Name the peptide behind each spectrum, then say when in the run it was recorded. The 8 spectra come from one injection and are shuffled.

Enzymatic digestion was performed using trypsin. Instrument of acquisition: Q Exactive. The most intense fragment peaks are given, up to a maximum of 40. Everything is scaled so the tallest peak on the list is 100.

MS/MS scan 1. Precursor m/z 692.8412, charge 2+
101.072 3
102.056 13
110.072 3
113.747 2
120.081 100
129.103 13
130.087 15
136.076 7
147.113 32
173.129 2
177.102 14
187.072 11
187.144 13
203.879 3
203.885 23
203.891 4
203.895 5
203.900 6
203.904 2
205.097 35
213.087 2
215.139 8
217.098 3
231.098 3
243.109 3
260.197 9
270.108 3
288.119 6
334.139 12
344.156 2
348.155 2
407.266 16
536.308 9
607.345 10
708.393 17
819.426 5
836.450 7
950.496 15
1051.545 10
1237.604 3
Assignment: FGETNQTAEFLK - 0.99
Ions assigned:
101.072 → immonium Q
102.056 → immonium E
120.081 → immonium F
129.103 → y1-H2O
130.087 → y1-NH3
147.113 → y1
177.102 → a2
187.072 → GE internal
205.097 → b2
213.087 → ET-H2O internal
231.098 → ET internal
243.109 → NQ internal
260.197 → y2
270.108 → GET-H2O internal
288.119 → GET internal
334.139 → b3
344.156 → TNQ internal
348.155 → AEF internal
407.266 → y3
536.308 → y4
607.345 → y5
708.393 → y6
819.426 → y7-NH3
836.450 → y7
950.496 → y8
1051.545 → y9
1237.604 → y11
RT: 60.9 min

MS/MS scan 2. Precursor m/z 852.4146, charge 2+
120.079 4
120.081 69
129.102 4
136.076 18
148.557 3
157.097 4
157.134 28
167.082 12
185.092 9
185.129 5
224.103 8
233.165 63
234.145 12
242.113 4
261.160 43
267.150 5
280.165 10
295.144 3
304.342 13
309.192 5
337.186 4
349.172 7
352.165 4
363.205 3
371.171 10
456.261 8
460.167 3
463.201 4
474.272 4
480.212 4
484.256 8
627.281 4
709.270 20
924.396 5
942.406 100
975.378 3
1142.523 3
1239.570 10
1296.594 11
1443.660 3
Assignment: IFFGPSIPSMFMDSK - 0.99
Ions assigned:
120.081 → immonium F
129.102 → y1-H2O
157.097 → PS-CO internal
167.082 → PS-H2O internal
185.092 → PS internal
224.103 → GPS-H2O internal
233.165 → a2
234.145 → y2
242.113 → GPS internal
261.160 → b2
267.150 → FF-CO internal
295.144 → FF internal
349.172 → y3
352.165 → FFG internal
463.201 → PSMF internal
480.212 → y4
627.281 → y5
709.270 → PSMFMD internal
924.396 → y8-H2O
942.406 → y8
1142.523 → y10
1239.570 → y11
1296.594 → y12
1443.660 → y13
RT: 100.9 min

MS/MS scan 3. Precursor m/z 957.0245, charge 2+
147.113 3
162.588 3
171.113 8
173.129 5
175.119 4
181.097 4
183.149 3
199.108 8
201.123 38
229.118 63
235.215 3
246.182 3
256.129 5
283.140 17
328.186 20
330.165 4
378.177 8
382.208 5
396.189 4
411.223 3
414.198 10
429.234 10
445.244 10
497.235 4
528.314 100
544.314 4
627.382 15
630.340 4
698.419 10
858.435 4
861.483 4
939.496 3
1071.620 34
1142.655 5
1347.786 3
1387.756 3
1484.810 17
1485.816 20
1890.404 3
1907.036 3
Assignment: VEVTPTGSAPIYAVPGQVK - 0.99
Ions assigned:
147.113 → y1
171.113 → AV internal
181.097 → TP-H2O internal
199.108 → TP internal
201.123 → a2
229.118 → b2
246.182 → y2
256.129 → PTG internal
283.140 → PGQ internal
328.186 → b3
330.165 → EVT internal
382.208 → VPGQ internal
411.223 → b4-H2O
414.198 → PTGSA internal
429.234 → b4
445.244 → APIY internal
528.314 → y5
544.314 → PIYAV internal
627.382 → y6
698.419 → y7
861.483 → y8
1071.620 → y10
1142.655 → y11
1387.756 → y14
1484.810 → y15
1485.816 → y15 13C
RT: 65.1 min

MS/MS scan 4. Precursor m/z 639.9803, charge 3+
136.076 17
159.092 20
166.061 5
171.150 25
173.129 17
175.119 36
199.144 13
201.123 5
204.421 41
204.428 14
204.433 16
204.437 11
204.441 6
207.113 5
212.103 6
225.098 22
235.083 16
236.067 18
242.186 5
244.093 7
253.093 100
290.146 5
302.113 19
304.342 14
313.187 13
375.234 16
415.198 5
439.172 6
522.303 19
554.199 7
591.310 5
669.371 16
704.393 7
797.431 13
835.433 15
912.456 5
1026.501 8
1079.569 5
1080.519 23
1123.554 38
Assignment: DHWDIKPNDQFFVTR - 0.99
Ions assigned:
159.092 → immonium W
173.129 → VT-CO internal
175.119 → y1
201.123 → VT internal
212.103 → PN internal
225.098 → a2
235.083 → b2-H2O
242.186 → IK internal
244.093 → DQ internal
253.093 → b2
302.113 → WD internal
375.234 → y3
415.198 → WDI internal
439.172 → b3
522.303 → y4
554.199 → b4
669.371 → y5
797.431 → y6
912.456 → y7
1026.501 → y8
1123.554 → y9
RT: 69.7 min

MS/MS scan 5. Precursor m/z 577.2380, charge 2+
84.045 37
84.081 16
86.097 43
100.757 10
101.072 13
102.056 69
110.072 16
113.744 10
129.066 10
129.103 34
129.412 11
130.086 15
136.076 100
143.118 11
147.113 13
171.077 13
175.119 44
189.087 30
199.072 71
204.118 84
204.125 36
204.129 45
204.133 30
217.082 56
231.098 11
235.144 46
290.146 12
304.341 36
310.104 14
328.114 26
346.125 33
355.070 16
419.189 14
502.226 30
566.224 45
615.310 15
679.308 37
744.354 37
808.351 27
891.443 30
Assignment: [Acetyl]-SSEEIM[Oxidation]EDR - 0.99
Ions assigned:
84.045 → immonium E-H2O
86.097 → immonium L/I
102.056 → a1
175.119 → y1
189.087 → a2
199.072 → b2-H2O
217.082 → b2
290.146 → y2
328.114 → b3-H2O
346.125 → b3
419.189 → y3
502.226 → y4-CH4SO
566.224 → y4
615.310 → y5-CH4SO
679.308 → y5
744.354 → y6-CH4SO
808.351 → y6
RT: 34.9 min

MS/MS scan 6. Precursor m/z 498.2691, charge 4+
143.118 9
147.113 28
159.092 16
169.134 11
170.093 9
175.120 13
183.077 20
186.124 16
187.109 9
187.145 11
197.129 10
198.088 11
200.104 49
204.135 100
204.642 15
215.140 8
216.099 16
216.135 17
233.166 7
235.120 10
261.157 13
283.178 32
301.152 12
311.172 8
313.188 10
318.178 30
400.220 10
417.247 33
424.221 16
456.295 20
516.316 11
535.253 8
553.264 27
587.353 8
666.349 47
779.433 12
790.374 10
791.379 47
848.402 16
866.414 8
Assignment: AQISKPAPHWEGTAVVNGK - 0.99
Ions assigned:
147.113 → y1
159.092 → immonium W
183.077 → b2-NH3
186.124 → y2-H2O
187.109 → y2-NH3
200.104 → b2
204.135 → y2
216.135 → SK internal
235.120 → PH internal
301.152 → y3-NH3
313.188 → b3
318.178 → y3
400.220 → b4
417.247 → y4
516.316 → y5
587.353 → y6
RT: 45.4 min

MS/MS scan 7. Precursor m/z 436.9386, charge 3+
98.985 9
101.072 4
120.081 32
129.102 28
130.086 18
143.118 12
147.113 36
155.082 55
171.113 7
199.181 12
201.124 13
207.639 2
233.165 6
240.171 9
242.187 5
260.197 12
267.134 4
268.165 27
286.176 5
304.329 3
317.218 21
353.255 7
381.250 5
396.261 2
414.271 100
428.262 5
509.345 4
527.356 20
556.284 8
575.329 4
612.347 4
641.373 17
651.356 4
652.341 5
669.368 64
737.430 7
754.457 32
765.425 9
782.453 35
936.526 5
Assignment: ILRDNGIIPGIK - 0.99
Ions assigned:
129.102 → y1-H2O
130.086 → y1-NH3
143.118 → GI-CO internal
147.113 → y1
155.082 → PG internal
171.113 → GI internal
199.181 → a2
207.639 → y4++
242.187 → y2-H2O
260.197 → y2
268.165 → IPG internal
317.218 → y3
381.250 → GIIP internal
396.261 → y4-H2O
414.271 → y4
527.356 → y5
612.347 → b5
641.373 → a6
651.356 → b6-H2O
652.341 → b6-NH3
669.368 → b6
754.457 → a7
765.425 → b7-NH3
782.453 → b7
RT: 60.4 min

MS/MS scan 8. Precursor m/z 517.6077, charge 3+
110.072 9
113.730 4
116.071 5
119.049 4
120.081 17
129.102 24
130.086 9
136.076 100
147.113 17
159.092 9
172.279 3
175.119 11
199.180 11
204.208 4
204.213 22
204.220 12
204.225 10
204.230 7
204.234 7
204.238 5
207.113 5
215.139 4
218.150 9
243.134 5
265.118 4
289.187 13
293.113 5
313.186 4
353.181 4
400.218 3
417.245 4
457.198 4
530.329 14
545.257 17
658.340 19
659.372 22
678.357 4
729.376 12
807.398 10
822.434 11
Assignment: KAESELAYELQAAK - 0.99
Ions assigned:
129.102 → y1-H2O
130.086 → y1-NH3
136.076 → immonium Y
147.113 → y1
215.139 → EL-CO internal
218.150 → y2
243.134 → EL internal
265.118 → YE-CO internal
289.187 → y3
293.113 → YE internal
313.186 → LQA internal
400.218 → y4-NH3
417.245 → y4
530.329 → y5
545.257 → b5
658.340 → b6
659.372 → y6
729.376 → b7
822.434 → y7
RT: 54.7 min